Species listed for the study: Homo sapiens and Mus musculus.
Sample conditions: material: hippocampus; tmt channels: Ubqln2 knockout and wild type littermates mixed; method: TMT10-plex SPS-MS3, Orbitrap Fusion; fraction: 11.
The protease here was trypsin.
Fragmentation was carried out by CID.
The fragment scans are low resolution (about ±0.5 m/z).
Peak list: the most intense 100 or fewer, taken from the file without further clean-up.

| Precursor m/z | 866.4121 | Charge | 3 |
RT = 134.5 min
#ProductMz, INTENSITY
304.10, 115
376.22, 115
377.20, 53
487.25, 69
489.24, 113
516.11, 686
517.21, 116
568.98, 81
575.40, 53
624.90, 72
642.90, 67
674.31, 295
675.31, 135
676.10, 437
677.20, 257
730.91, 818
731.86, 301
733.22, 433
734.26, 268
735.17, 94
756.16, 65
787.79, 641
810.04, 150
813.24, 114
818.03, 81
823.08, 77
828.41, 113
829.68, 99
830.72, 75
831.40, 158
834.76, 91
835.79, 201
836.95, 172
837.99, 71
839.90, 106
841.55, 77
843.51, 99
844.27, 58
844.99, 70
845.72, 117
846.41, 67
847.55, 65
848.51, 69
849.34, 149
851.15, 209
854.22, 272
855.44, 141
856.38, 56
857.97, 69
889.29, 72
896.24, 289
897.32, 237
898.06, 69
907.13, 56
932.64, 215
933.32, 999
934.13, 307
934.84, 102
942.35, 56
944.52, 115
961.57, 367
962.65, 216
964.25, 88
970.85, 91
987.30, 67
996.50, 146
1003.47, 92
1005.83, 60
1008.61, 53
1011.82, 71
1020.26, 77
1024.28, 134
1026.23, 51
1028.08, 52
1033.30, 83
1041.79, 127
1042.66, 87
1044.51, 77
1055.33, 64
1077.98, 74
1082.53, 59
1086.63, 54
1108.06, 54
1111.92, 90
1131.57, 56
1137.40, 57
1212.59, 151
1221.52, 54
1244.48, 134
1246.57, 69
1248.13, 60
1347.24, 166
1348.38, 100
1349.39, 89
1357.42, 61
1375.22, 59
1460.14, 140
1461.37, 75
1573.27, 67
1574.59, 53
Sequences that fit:
#1 [+229.1629]-QASSQEC[+57.0215]IDVLLQYGC[+57.0215]PDER, probability 0.99
PTMs: a TMT 6/10/11-plex tag on the N-terminus, carbamidomethylation on C7 and carbamidomethylation on C16
Monoisotopic mass: 2596.2100 Da
Mass error: +1.7 ppm
Backbone bonds with an ion: 9 of 19
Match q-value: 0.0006
Peak identities:
  304.10 y2
  516.11 y4
  517.21 y4 M+1
  674.31 b10++
  676.10 y5
  730.91 b11++
  733.22 y6
  734.26 y6 M+1
  787.79 b12++
  896.24 y7
  933.32 b14++
  961.57 b15++
  1020.26 b7
  1024.28 y8
  1041.79 y17++ or b16++
  1137.40 y9